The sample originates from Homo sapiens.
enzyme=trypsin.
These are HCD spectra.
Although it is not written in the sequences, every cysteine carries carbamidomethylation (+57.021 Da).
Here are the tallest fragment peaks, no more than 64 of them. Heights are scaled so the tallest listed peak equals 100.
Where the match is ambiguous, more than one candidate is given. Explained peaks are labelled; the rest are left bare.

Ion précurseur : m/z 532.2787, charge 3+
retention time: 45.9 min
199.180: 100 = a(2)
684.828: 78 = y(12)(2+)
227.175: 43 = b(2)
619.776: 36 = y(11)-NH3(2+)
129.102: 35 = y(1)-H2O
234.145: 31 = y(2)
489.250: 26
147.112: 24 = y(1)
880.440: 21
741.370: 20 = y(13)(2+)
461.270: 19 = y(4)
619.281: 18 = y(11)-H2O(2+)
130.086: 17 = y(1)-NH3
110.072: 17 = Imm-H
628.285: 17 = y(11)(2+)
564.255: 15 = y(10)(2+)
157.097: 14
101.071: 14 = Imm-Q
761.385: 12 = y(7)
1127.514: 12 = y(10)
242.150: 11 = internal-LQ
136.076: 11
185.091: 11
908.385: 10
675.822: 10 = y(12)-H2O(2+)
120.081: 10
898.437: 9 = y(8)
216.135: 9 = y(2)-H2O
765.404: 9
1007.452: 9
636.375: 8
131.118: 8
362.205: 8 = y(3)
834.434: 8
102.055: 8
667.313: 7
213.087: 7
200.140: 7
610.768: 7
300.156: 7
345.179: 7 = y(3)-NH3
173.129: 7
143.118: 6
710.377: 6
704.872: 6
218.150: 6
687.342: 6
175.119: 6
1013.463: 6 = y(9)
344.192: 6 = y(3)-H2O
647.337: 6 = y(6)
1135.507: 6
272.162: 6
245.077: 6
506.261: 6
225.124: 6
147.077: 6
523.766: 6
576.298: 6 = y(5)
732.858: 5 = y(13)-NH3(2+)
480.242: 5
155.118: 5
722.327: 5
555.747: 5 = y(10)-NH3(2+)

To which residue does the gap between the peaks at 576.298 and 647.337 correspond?
Measured gap 71.039 versus residue mass 71.037: a match to alanine (A).

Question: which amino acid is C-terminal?
Lysine [K].

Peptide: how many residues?
Peptide length = 14 residues.

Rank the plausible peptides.
  LLLQNDHNADVQSK (secure, 99%)

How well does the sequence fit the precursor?
Theoretical m/z = 532.2776, thus error = +2.0 ppm.

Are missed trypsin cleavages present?
There are none.

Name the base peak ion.
The annotation at m/z 199.180 is a(2), which stands for the first 2 residues (LL), charge 1+, minus CO.

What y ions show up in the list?
y1, y2, y3, y4, y5, y6, y7, y8, y9, y10, y11, y12 and y13.